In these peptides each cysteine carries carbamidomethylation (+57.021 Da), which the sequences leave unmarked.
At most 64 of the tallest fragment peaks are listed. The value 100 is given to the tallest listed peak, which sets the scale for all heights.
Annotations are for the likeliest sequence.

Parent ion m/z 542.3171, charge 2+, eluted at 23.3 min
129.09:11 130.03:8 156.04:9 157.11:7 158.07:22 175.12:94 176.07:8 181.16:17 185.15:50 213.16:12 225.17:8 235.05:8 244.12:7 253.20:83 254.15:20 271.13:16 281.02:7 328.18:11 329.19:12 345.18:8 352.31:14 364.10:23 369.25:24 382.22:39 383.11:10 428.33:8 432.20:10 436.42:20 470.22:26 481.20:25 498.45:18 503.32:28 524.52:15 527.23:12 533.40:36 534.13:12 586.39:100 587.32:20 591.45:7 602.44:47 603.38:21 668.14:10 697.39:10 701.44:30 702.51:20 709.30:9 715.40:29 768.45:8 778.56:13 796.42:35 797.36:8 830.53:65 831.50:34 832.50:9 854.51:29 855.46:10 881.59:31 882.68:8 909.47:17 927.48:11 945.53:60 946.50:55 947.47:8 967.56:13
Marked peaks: 586.39 [y6] | 175.12 [y1] | 185.15 [a2] | 533.40 [prec-H2O^2] | 796.42 [b8] | 715.40 [y7] | 470.22 [a4] | 481.20 [b4-NH3] | 369.25 [b3] | 158.07 [y1-NH3] | 436.42 [y8^2] | 587.32 [y6 isotope] | 909.47 [b9] | 271.13 [y2-NH3] | 352.31 [b3-NH3] | 967.56 [y9-NH3] | 213.16 [b2] | 432.20 [y4] | 697.39 [y7-H2O] | 709.30 [b7] | 797.36 [b8 isotope] | 768.45 [a8]
Leading candidate: VIREPGGSIR (very high)
Mods: none | Chemical formula: C46H82N16O14 | Precursor error: +0.0 ppm | Matched intensity: 41% | Bond coverage: 7 of 9 | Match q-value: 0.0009 | From protein: Ectoine hydroxylase (MSMEI_3808, I7GAT4) | Observed mass: 1082.620 Da

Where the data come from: Sample species: Mycolicibacterium smegmatis. Recorded for this sample: material: whole cells; medium: Middlebrook 7H9; time: mid-exponential phase (OD600 0.8); genotype: wild type. The enzyme used for digestion was trypsin. Spectra from Orbitrap Fusion. Fragment tolerance: 0.5 m/z.